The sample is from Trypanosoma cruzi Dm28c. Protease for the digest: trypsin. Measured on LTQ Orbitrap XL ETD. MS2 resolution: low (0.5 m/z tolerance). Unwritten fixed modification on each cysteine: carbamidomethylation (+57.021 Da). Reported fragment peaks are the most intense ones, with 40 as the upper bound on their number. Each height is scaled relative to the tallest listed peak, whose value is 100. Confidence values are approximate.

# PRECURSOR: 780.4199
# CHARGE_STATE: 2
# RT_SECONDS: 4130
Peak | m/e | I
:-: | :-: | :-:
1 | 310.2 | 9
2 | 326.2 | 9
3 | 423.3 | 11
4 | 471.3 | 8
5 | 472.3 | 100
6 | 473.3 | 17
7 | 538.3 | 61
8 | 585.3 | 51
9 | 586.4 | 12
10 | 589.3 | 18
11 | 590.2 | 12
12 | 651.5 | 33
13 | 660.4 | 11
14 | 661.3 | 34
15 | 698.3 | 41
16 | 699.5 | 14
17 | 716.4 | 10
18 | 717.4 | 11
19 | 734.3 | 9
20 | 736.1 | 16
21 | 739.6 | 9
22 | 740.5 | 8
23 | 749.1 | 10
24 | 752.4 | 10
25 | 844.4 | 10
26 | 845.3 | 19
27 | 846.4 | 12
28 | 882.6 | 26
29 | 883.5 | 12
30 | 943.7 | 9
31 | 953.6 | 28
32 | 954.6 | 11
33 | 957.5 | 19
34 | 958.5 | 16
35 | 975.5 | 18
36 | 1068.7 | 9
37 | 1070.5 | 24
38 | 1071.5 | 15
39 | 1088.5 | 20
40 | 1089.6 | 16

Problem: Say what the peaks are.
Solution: 472.3 is y4+, 585.3 is y5+, 698.3 is y6+, 882.6 is y8+, 953.6 is y9+, 1068.7 is y10+, 716.4 is y13++, 975.5 is b9+, 1088.5 is b10+, 589.3 is b5-H2O+, 661.3 is b6-NH3+, 844.4 is b8-H2O+, 845.3 is b8-NH3+, 957.5 is b9-H2O+, 1070.5 is b10-H2O+, 473.3 is y4+ 13C, 586.4 is y5+ 13C, 699.5 is y6+ 13C, 846.4 is b8-NH3+ 13C, 883.5 is y8+ 13C, 954.6 is y9+ 13C, 1089.6 is b10+ 13C

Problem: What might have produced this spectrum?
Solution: QSFEDALALLPEVK (0.99)

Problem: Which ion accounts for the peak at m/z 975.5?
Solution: The signal at m/z 975.5 corresponds to b9+, namely the first 9 residues (QSFEDALAL), charge 1+.